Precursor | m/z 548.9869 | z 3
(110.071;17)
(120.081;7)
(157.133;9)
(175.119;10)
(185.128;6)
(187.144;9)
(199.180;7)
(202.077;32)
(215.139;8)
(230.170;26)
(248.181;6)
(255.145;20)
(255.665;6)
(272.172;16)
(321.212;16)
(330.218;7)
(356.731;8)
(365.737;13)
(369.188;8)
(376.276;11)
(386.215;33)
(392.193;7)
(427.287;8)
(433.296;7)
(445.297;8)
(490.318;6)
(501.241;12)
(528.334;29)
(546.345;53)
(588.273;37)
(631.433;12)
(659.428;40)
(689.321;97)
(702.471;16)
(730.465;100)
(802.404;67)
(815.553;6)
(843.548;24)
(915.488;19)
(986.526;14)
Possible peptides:
1) K[+229.1629]STLAIITSDNPR [high]
2) [+229.1629]-KSTLAIITSDNPR [very low]
The site of the modification is ambiguous.
Modifications: a TMT 6/10/11-plex tag on K1
Molecular formula: C68[13C]4H126N19[15N]O23
Mass error: -1.2 ppm
Intensity explained: 87%
Order not fixed by the main ion series: K1-S2
Fragment ions for the first candidate:
(110.071;17) "unassigned"
(120.081;7) "unassigned"
(157.133;9) "int LA-28"
(175.119;10) "y1"
(185.128;6) "int LA"
(187.144;9) "int TL-28"
(199.180;7) "unassigned"
(202.077;32) "unassigned"
(215.139;8) "int TL"
(230.170;26) "cleaved tag"
(248.181;6) "unassigned"
(255.145;20) "y2-17"
(255.665;6) "unassigned"
(272.172;16) "y2"
(321.212;16) "b4-18^2"
(330.218;7) "b4^2"
(356.731;8) "b5-18^2"
(365.737;13) "b5^2"
(369.188;8) "y3-17"
(376.276;11) "unassigned"
(386.215;33) "y3"
(392.193;7) "unassigned"
(427.287;8) "b2-18"
(433.296;7) "unassigned"
(445.297;8) "b2"
(490.318;6) "unassigned"
(501.241;12) "y4"
(528.334;29) "b3-18"
(546.345;53) "b3"
(588.273;37) "y5"
(631.433;12) "a4"
(659.428;40) "b4"
(689.321;97) "y6"
(702.471;16) "a5"
(730.465;100) "b5"
(802.404;67) "y7"
(815.553;6) "a6"
(843.548;24) "b6"
(915.488;19) "y8"
(986.526;14) "y9"

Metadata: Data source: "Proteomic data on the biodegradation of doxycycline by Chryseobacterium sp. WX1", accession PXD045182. The biological source of the sample is Chryseobacterium sp. P567. Sample details: strain: WX1; material: cells; time: 24 h; medium: doxycycline degradation medium. For digestion, trypsin was used. How were the spectra acquired? On Orbitrap Exploris 480, using HCD.